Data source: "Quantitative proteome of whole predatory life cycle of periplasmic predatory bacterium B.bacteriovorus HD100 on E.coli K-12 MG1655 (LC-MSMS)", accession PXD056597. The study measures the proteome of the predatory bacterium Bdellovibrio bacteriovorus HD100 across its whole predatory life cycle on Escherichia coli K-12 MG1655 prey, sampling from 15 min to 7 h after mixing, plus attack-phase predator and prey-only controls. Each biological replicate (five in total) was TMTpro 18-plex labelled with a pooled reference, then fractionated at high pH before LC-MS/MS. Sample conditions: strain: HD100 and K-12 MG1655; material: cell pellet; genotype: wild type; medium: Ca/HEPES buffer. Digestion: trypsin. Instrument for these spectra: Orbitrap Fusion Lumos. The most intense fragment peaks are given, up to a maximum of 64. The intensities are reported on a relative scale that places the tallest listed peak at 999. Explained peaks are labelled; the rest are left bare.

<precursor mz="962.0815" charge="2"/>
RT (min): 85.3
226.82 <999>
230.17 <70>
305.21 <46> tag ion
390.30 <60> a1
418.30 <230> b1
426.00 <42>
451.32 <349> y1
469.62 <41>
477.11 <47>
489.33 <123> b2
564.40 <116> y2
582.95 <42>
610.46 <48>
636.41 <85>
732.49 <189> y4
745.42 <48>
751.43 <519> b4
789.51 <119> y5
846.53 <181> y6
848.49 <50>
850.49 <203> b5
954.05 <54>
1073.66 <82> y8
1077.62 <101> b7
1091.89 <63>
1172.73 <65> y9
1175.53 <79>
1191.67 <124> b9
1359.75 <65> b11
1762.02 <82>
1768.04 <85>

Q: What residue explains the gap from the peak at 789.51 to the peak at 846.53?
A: A gap of 57.02 fits glycine (G), residue mass 57.02.

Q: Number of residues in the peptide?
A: It has 13 residues.

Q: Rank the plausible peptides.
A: [+304.2071]-LAFDVINGGPALK[+304.2071]
Reliability: 0.99

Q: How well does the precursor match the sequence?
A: The deviation from the calculated m/z of 962.0816 is -0.1 ppm.

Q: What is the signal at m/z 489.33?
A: At m/z 489.33 the ion is b2, which denotes the first 2 residues (LA), charge 1+.

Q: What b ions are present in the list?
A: b1, b2, b4, b5, b7, b9 and b11.